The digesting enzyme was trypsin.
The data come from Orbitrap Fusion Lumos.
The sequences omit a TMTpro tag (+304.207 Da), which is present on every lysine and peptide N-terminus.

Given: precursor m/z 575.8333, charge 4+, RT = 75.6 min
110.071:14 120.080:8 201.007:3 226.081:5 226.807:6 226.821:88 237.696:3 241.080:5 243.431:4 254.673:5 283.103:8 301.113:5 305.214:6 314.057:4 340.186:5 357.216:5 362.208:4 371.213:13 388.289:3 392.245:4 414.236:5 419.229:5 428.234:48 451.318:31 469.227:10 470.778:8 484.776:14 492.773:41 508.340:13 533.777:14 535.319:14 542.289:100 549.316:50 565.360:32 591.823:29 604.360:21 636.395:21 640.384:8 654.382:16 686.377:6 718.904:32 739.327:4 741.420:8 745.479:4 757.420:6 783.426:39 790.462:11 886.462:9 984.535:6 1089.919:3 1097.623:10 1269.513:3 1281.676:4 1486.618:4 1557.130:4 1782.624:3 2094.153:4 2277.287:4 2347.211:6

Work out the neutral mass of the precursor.
The expression (m/z − 1.00728) × 4 evaluates to 2299.304 Da.

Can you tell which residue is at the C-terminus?
It is lysine (K).

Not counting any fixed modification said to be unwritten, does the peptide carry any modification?
No modification to report.

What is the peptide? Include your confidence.
TGDVIHGLPLEEVAGGK
Confidence: almost certain

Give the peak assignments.
110.071 [immonium H], 254.673 [y2^2], 305.214 [tag ion], 340.186 [PLE internal], 451.318 [y1], 469.227 [PLEE internal], 492.773 [b7^2], 508.340 [y2], 549.316 [b8^2], 565.360 [y3], 636.395 [y4], 654.382 [b10^2], 718.904 [b11^2], 783.426 [b12^2], 790.462 [b5], 984.535 [b7], 1097.623 [b8]

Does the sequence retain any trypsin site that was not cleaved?
Missed sites: 0.

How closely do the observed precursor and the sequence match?
m/z calculated: 575.8331. Resulting error: +0.3 ppm.

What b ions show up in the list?
b5, b7, b8, b10, b11 and b12.